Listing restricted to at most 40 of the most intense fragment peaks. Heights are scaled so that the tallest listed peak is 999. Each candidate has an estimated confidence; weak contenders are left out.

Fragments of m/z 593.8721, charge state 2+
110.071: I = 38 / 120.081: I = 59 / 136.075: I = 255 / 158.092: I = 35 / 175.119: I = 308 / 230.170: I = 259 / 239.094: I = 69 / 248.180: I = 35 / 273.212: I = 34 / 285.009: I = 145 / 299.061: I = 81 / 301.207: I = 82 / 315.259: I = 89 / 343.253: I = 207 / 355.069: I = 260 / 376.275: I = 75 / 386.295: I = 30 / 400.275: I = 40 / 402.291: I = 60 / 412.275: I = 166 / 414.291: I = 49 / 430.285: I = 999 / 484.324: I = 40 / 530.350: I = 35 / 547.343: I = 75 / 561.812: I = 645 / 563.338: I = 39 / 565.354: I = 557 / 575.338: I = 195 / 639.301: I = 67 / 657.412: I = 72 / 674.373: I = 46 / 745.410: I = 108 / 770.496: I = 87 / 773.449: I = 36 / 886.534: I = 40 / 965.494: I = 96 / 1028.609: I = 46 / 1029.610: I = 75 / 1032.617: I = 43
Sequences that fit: {"(+229.16)-AIATALLER": "fair, 80%"}
Neutral mass: 1185.730 Da
Interpreted peaks: 158.092 = y1-NH3, 175.119 = y1, 230.170 = whole tag, 273.212 = a1, 301.207 = b1, 386.295 = a2, 414.291 = b2, 657.412 = b5, 770.496 = b6, 773.449 = y7, 886.534 = y8

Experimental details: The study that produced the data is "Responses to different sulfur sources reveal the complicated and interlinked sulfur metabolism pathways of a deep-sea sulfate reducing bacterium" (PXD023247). This one is from Oceanidesulfovibrio marinus. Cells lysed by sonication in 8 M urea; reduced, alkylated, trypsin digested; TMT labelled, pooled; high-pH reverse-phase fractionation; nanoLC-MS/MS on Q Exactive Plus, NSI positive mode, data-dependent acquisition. The digesting enzyme was trypsin. The instrument was Q Exactive Plus, and the fragmentation method was HCD.